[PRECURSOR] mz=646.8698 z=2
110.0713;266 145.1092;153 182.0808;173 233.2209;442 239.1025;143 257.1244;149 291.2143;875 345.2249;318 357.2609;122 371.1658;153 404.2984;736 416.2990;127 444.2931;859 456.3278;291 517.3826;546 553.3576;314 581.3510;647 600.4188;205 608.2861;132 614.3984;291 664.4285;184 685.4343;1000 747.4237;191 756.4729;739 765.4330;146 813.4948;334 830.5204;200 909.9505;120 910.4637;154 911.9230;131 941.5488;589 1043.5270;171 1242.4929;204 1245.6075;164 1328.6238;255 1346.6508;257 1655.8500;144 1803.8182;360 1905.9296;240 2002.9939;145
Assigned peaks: {"145.1092": "cleaved tag", "182.0808": "y1", "239.1025": "y2", "257.1244": "AGQ internal", "357.2609": "b2", "456.3278": "b3", "614.3984": "b5", "685.4343": "b6", "756.4729": "b7", "813.4948": "b8", "941.5488": "b9"}
Candidate: (+144.10)-VLVTGAAGQIGY
Conf.: secure, 99%
Modified residues: an iTRAQ 4-plex tag on the N-terminus; Intensity explained: 31%; Cleavages seen: 9 of 11; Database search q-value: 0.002; Cleavage: one end was not made by the enzyme; Order taken from the database: V1-L2, T4-G5

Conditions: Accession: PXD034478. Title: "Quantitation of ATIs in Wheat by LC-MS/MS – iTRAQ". The study's record names Triticum aestivum and Triticum turgidum subsp. durum. Conditions of this sample: material: wholemeal flour (grain); extract: total extractable protein (50% 1-propanol, Tris-HCl, DTT), tryptic peptides; itraq mix: control cultivar (114, 116) and ATI-silenced line (115, 117). The digesting enzyme was trypsin. The mass spectrometer used for acquisition was Q Exactive HF.